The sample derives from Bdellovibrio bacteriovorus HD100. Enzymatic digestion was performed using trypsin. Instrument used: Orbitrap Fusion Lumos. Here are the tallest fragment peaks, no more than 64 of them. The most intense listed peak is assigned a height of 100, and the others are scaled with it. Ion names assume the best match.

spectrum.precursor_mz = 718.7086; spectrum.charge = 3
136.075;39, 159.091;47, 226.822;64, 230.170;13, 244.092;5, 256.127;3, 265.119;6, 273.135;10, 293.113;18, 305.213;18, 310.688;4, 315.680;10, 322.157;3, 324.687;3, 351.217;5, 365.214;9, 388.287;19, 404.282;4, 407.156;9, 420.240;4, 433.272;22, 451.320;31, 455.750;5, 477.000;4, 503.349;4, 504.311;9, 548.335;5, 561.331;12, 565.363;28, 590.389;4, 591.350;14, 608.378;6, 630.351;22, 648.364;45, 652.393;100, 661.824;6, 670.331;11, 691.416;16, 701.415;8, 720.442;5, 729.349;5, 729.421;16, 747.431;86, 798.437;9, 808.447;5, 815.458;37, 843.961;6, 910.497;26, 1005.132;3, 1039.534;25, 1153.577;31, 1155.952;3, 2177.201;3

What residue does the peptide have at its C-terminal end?
K, that is, lysine.

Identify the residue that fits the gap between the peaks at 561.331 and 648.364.
The gap is 87.033, which matches serine (S), residue mass 87.032.

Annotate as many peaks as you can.
y3 652.393; b5 747.431; imm W 159.091; b4 648.364; imm Y 136.075; y4 815.458; b8 1153.577; y1 451.320; y2 565.363; b6 910.497; b7 1039.534; b4-H2O 630.351; b1 433.272; cleaved tag 305.213; YE internal 293.113; b5-H2O 729.421; b3 561.331; y4-NH3 798.437; YEN internal 407.156; b2 504.311; YE-CO internal 265.119; y2-NH3 548.335; EN internal 244.092

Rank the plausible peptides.
[TMTpro]-QAGSVYENWYSNK[TMTpro] (99%)

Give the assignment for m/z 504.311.
It is b2 at m/z 504.311: the first 2 residues (QA), charge 1+.

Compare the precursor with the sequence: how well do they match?
Compared with the calculated m/z (718.7086), the error amounts to 0.0 ppm.

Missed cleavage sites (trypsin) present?
No missed cleavages.

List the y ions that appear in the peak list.
y1, y2, y3 and y4.